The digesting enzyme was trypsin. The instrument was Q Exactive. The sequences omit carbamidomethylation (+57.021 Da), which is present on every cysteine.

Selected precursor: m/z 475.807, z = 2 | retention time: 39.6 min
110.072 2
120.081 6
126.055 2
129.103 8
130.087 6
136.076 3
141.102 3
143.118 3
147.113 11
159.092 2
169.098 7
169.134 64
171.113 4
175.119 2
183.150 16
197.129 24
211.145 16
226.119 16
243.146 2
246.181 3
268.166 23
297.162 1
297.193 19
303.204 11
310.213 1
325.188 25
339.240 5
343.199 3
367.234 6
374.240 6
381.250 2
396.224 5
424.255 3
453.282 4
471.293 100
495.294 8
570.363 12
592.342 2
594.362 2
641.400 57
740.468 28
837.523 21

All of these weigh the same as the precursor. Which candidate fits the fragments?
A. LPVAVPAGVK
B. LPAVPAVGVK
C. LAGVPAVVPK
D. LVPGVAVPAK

Answer: A
Matching the b and y ions to the spectrum gives 12 for A, 8 for B, 2 for C and 5 for D.

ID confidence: secure, 99%
Fragment ions:
129.103 y1-H2O
130.087 y1-NH3
141.102 internal-PA-CO
143.118 internal-VA-CO
147.113 y1
169.098 internal-PA
169.134 internal-PV-CO
171.113 internal-VA
183.150 a2
197.129 internal-PV
211.145 b2
226.119 internal-PAG
246.181 y2
268.166 internal-PVA
303.204 y3
310.213 b3
325.188 internal-VPAG
367.234 internal-PVAV
374.240 y4
381.250 b4
471.293 y5
570.363 y6
641.400 y7
740.468 y8
837.523 y9